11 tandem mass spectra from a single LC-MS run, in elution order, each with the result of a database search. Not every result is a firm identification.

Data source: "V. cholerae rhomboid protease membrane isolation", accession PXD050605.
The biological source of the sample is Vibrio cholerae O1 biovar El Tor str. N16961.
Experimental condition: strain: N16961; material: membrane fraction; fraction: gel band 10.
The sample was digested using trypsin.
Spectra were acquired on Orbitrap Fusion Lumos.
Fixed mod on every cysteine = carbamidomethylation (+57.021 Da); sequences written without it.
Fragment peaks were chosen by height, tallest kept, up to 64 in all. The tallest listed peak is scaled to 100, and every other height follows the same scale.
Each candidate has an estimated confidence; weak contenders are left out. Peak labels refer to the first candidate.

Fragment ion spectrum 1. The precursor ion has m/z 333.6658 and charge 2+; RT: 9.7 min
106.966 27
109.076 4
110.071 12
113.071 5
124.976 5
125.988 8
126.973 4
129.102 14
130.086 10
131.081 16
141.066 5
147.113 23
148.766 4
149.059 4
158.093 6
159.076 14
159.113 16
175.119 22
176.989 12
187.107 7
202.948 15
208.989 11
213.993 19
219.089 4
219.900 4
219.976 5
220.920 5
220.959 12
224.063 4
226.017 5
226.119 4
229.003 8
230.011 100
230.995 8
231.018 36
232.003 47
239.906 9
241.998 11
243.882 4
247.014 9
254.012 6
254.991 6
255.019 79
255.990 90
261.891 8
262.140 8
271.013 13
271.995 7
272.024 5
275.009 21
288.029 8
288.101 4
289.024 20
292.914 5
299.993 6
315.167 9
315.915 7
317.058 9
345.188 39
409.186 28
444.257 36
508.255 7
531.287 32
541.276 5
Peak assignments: none
Suggested sequence: unassigned

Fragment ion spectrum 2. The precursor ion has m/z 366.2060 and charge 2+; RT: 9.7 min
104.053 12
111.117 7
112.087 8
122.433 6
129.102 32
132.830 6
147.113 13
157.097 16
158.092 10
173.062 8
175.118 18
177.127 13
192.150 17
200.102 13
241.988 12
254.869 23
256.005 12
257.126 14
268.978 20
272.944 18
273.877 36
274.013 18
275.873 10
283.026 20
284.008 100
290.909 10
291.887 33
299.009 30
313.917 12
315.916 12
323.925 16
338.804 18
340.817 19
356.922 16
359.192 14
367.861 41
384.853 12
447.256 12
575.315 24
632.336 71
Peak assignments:
632.336,y7
129.102,a2
575.315,y6
157.097,b2
359.192,y3-NH3
257.126,int GGAA
200.102,int GAA
147.113,y1
447.256,y4
Suggested sequence: VGGAAQTK (0.70)

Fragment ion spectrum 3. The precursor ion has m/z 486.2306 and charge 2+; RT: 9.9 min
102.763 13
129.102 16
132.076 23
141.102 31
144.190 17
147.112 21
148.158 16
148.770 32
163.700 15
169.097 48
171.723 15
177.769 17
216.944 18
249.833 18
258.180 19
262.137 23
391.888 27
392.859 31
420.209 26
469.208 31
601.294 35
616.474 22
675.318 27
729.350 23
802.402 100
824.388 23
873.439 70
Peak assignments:
601.294,y6
420.209,y8-H2O++
729.350,y7
262.137,y2
147.112,y1
129.102,y1-H2O
Suggested sequence: NQQGNPADK (0.80)

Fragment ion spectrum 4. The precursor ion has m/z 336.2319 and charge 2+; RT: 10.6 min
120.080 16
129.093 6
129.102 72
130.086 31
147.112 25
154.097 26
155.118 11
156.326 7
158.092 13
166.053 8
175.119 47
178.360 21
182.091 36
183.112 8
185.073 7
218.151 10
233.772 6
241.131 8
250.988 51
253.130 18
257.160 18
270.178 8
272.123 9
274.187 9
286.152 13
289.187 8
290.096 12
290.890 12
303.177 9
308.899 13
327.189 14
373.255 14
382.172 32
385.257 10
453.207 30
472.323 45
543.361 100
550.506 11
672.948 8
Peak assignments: none
Suggested sequence: none found

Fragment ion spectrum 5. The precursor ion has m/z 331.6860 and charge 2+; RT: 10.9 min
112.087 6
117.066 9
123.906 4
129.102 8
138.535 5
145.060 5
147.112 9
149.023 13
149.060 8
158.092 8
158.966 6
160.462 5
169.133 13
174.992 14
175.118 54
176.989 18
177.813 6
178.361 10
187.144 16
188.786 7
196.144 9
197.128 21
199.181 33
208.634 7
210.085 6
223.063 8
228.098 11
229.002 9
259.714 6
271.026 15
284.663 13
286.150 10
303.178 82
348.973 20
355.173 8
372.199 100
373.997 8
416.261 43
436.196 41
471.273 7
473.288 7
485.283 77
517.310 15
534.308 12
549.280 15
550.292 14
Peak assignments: none
Suggested sequence: no confident match

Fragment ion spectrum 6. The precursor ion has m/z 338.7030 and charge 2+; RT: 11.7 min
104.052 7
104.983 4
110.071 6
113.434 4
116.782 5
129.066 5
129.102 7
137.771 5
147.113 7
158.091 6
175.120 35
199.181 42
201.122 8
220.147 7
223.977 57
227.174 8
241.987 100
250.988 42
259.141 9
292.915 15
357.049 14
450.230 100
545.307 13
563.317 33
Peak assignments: none
Suggested sequence: unknown

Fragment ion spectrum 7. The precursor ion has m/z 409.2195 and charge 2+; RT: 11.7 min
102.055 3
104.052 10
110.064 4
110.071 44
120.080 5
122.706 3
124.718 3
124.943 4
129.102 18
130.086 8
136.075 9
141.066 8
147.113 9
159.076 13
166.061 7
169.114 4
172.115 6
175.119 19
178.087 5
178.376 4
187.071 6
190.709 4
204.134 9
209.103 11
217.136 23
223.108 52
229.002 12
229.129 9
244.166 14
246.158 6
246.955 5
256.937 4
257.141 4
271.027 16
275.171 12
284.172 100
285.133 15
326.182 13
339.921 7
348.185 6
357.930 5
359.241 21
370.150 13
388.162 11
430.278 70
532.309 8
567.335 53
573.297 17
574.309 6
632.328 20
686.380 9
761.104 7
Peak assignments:
284.172,y5++
430.278,y4
567.335,y5
223.108,a2
110.071,H immonium
359.241,y3
175.119,y1
370.150,b3-H2O
388.162,b3
209.103,int HA
229.129,y2-NH3
136.075,Y immonium
246.158,y2
Suggested sequence: SYHALAR (0.85)
Monoisotopic mass: 816.4242 Da; Explained intensity: 56%; From protein: Tryptophanase (tnaA, Q9KN05); Residues: 79-85; Order taken from the database: S1-Y2

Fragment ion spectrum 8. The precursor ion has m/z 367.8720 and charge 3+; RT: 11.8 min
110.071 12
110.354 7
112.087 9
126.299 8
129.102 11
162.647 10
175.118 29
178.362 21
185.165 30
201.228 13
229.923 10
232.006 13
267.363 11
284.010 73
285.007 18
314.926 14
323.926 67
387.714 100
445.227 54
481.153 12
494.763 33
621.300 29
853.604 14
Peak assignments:
387.714,y7++
445.227,y8++
494.763,y9++
185.165,a2
175.118,y1
112.087,R-NH3 immonium
Suggested sequence: IVDTGGRVER (0.90)
Monoisotopic mass: 1100.5938 Da; Explained intensity: 43%; From protein: Large ribosomal subunit protein bL31 (rpmE, Q9KNQ2); Residues: 51-60; Order taken from the database: T4-E9

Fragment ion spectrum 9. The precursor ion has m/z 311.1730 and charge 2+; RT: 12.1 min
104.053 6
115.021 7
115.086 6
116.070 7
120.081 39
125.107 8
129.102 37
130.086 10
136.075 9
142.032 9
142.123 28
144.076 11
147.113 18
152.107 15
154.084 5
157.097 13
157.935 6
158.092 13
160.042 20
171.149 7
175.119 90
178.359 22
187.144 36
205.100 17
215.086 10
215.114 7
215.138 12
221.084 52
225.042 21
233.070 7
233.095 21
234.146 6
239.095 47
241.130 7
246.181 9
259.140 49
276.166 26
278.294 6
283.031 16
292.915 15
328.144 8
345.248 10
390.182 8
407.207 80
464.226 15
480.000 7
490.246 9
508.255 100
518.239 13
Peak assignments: none
Suggested sequence: no reliable match

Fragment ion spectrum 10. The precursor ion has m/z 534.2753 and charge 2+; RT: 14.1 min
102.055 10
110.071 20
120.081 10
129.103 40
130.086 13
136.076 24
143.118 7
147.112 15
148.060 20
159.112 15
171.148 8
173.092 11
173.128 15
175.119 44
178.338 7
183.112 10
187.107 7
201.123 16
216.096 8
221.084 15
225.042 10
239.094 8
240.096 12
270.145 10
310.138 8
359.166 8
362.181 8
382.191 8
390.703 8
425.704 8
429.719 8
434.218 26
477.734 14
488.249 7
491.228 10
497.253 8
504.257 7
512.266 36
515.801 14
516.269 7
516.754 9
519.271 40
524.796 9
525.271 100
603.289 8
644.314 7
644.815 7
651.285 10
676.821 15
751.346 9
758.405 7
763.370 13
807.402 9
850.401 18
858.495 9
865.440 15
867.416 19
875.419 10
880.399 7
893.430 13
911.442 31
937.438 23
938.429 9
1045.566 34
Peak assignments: none
Suggested sequence: no peptide assigned

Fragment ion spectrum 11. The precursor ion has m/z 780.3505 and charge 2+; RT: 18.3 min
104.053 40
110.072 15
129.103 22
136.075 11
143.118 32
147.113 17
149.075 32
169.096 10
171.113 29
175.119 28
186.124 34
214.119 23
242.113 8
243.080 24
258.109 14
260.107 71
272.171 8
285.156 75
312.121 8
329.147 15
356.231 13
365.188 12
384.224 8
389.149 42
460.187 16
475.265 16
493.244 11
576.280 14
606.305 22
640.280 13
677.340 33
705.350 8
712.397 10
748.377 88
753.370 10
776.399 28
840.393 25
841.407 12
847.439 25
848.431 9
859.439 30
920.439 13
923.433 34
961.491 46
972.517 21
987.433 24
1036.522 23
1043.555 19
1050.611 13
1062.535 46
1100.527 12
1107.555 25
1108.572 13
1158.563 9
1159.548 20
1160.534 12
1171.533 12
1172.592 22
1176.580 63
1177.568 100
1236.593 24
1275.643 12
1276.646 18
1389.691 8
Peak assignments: none
Suggested sequence: no reliable match
A peptide near this m/z would explain some peaks: AVNVNTNVAAMTAQR, 2+, precursor 780.40. Ions: b2 171.113, y1 175.119, b3 285.156, b4 384.224, y4 475.265, y5 606.305, y6 677.340, y7 748.377, y9 961.491, y10 1062.535, y11 1176.580, y12 1275.643, y13 1389.691